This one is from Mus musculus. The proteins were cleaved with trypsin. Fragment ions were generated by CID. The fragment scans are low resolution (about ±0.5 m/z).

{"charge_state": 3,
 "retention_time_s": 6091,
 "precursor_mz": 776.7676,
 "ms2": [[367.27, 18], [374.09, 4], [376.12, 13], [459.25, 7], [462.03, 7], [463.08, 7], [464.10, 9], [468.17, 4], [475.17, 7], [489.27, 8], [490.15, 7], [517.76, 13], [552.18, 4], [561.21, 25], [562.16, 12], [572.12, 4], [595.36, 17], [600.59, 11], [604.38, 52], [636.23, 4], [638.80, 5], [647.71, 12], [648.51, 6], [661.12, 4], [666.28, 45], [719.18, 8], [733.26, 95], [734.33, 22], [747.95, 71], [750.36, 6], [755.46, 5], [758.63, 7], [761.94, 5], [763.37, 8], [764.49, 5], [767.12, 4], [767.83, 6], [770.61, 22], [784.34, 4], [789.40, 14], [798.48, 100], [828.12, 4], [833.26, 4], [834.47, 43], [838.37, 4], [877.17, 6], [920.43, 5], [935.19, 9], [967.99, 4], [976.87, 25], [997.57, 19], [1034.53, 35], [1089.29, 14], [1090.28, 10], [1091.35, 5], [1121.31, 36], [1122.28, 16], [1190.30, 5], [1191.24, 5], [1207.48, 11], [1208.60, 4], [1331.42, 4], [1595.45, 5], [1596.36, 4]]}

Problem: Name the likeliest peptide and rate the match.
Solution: (+229.16)-DQVFSEVSPLYTPFIK(+229.16)
Confidence in the match: 99%

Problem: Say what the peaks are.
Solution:
  798.48 b12++
  733.26 y4
  747.95 b11++
  604.38 y8++
  666.28 b10++
  834.47 y5
  1121.31 b8
  1034.53 b7
  561.21 b8++
  976.87 b15++
  770.61 prec-H2O+++
  734.33 y4 isotope
  997.57 y6
  367.27 y4++
  595.36 y8-H2O++
  1122.28 b8 isotope
  789.40 b12-H2O++ or b5-NH3
  517.76 b7++
  376.12 y1
  647.71 y9++
  1207.48 y8
  600.59 b9-H2O++
  935.19 b6
  489.27 y2
  719.18 b4
  920.43 b14++
  638.80 y9-H2O++
  761.94 y11++
  552.18 b8-H2O++
  967.99 b15-H2O++
  636.23 y3
  1208.60 y8 isotope
  1331.42 b10
  572.12 b3

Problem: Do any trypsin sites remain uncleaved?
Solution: Zero missed sites.

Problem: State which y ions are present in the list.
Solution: y1, y2, y3, y4, y5, y6, y8, y9 and y11.

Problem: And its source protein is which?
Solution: TBC domain-containing protein kinase-like protein (Tbck, Q8BM85), residues 270 to 285.